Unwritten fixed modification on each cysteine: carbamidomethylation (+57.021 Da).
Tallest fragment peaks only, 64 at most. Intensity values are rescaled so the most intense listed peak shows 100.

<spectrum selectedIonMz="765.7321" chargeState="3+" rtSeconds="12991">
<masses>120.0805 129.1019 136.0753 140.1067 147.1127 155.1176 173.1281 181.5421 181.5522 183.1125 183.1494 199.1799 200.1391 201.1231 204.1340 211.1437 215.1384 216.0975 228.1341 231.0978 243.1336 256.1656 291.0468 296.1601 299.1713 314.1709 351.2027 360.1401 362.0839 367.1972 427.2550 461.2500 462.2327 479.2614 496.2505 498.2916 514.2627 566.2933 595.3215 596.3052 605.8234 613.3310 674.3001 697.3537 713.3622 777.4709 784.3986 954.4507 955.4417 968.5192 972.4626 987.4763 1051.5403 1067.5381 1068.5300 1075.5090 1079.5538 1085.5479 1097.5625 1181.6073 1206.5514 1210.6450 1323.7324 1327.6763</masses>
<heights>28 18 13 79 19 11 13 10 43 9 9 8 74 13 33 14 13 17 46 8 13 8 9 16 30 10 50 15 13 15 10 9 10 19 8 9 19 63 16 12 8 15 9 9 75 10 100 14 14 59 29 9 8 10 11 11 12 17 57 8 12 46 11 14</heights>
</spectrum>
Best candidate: LNQIMVGTGNGLAKVYYDPNK
Assignment confidence: low, 60%
Precursor neutral mass: 2294.174 Da
Annotated peaks: y1-H2O 129.1019, imm(Y) 136.0753, y1 147.1127, a2 200.1391, GTG internal 216.0975, b2 228.1341, y10²⁺ 605.8234, b11-H2O 1067.5381, y9-H2O 1079.5538, b11 1085.5479, y9 1097.5625, b12-NH3 1181.6073, y10 1210.6450

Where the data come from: The study covers Escherichia coli and Homo sapiens. Peptides were generated by digestion with trypsin. The peptide ions were fragmented by HCD; the mass spectrometer was Orbitrap Eclipse.